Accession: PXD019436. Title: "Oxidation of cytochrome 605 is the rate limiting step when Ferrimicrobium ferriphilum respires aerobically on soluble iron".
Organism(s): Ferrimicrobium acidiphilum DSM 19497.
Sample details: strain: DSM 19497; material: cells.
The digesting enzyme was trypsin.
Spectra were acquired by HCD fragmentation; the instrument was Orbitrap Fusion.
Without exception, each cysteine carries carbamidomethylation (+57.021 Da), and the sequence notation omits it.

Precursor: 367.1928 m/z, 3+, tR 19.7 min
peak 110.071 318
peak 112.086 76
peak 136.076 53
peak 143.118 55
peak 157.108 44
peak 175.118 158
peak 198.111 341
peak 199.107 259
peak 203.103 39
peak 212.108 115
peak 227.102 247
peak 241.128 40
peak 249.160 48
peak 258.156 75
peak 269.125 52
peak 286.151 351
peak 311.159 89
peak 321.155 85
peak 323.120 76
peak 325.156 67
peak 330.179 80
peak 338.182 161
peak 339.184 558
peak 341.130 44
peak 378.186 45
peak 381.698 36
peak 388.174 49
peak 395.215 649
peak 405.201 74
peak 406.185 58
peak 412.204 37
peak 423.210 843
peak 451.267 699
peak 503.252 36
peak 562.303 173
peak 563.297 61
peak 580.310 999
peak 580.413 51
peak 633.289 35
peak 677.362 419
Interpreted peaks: y1 +R (175.118), y2 +Y (338.182), y3 +L (451.267), y4 +E (580.310), y5 +P (677.362), y5++ (339.184), b2 +RE (286.151), b3 +H (423.210), b3++ (212.108), b5++ +PE (325.156), b6++ +L (381.698), y1-H2O (157.108), y2-NH3 (321.155), y4-H2O (562.303), y5-H2O++ (330.179), b2-NH3 (269.125), b3-H2O (405.201), b3-NH3 (406.185), b3-H2O++ (203.103), a2 (258.156), a3 (395.215), int. PE-CO (199.107), int. PE (227.102), int. PELY (503.252), immonium H (110.071), immonium R-NH3 (112.086), immonium Y (136.076)
Peptide: REHPELYR
Assignment confidence: very high, 99%
Lower-ranked matches: none in contention
Modified residues: none | Calculated mass: 1098.5570 Da | Mass error: -0.4 ppm | Cleavages seen: 6 of 7 | Protein's organism: Ferrimicrobium acidiphilum | Neutral mass: 1098.557 Da